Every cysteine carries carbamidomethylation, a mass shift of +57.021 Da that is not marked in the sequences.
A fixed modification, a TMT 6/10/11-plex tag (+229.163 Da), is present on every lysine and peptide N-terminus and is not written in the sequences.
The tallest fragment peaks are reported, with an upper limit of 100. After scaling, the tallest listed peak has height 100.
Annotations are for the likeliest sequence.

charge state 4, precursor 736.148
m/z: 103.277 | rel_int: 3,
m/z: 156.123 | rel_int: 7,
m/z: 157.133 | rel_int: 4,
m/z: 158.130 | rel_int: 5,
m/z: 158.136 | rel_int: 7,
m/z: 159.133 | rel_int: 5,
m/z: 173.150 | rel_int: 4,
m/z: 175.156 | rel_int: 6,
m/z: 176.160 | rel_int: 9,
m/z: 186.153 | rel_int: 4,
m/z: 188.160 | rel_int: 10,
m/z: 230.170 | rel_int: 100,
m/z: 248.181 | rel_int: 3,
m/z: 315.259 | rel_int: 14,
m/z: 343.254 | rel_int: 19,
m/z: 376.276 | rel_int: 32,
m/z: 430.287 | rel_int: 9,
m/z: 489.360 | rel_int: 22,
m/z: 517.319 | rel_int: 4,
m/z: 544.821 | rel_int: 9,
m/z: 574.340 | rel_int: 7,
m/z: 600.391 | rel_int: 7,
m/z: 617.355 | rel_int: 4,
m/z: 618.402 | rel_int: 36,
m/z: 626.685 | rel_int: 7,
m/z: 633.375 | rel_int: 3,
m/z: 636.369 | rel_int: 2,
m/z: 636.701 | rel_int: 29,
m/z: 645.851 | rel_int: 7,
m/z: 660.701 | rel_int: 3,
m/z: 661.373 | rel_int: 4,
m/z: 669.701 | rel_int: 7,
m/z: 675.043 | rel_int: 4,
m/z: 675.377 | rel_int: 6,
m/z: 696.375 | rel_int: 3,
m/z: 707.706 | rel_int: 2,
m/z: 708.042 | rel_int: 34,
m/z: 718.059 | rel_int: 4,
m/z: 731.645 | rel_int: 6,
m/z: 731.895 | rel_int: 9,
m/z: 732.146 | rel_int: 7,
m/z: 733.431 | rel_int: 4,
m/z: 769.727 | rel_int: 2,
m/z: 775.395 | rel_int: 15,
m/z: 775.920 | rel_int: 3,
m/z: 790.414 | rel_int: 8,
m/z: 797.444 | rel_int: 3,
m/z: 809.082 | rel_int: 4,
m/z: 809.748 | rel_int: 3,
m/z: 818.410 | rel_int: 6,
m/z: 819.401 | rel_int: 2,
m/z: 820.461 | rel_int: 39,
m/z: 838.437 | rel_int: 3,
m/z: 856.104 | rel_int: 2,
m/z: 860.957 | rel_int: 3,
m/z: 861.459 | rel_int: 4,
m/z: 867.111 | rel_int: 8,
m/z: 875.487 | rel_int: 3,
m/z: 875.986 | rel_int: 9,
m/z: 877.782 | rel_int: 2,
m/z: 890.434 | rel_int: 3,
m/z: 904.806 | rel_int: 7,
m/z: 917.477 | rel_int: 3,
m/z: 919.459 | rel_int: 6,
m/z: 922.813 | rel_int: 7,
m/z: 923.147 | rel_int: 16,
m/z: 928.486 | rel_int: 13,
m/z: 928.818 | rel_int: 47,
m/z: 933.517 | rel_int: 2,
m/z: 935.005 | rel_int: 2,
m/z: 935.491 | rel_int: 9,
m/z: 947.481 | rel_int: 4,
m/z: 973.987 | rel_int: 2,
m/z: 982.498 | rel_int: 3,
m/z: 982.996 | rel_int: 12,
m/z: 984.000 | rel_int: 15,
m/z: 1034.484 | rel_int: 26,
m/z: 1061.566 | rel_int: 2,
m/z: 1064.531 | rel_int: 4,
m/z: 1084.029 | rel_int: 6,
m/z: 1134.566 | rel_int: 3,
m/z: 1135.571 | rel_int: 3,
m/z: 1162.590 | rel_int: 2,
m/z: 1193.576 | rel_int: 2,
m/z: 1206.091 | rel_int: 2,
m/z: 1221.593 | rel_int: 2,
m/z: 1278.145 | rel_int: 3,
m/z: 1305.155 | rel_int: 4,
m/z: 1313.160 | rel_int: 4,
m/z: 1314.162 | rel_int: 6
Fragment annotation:
230.170	intact tag
315.259	a1
343.254	b1
376.276	y1
430.287	b2
489.360	y2
517.319	b3
574.340	b4
600.391	y3-H2O
618.402	y3
626.685	b11^3+
633.375	a5
636.701	y10^3+
661.373	b5
669.701	b12^3+
675.043	y11^3+
675.377	y11^3+ isotope
696.375	b9^2+
708.042	b13^3+
718.059	y12^3+
731.645	precursor-H2O^4+
731.895	precursor-NH3^4+
732.146	precursor-NH3^4+ isotope
733.431	y4
775.395	b15^3+
775.920	y9^2+
790.414	b6
809.082	y15^3+
818.410	b16^3+
820.461	y5
856.104	b17^3+
867.111	y17^3+
917.477	y6-H2O
919.459	b7
935.491	y6
1034.484	b8
1061.566	b13^2+
1064.531	y7
1162.590	b15^2+
1193.576	y8
What it could be: {"LSSGSEEDKKEEDSDEIK": 0.99}
Modifications: only the fixed ones | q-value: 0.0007 | Source protein: Cysteine and histidine-rich domain-containing protein 1 (Chordc1, Q9D1P4) | Taxon: Mus musculus

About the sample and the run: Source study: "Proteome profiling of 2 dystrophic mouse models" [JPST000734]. The specimen is from Mus musculus. Sample details: strain: C57BL/6 background; material: tibialis anterior muscle; health: mixed: healthy and Duchenne muscular dystrophy models; time: 16 weeks of age; multiplexed genotypes: wild type, mdx, mdx52 (3 mice each); fraction: IEF fraction 30. The enzyme used for digestion was trypsin. For these measurements the instrument was Q Exactive and fragmentation was done by HCD.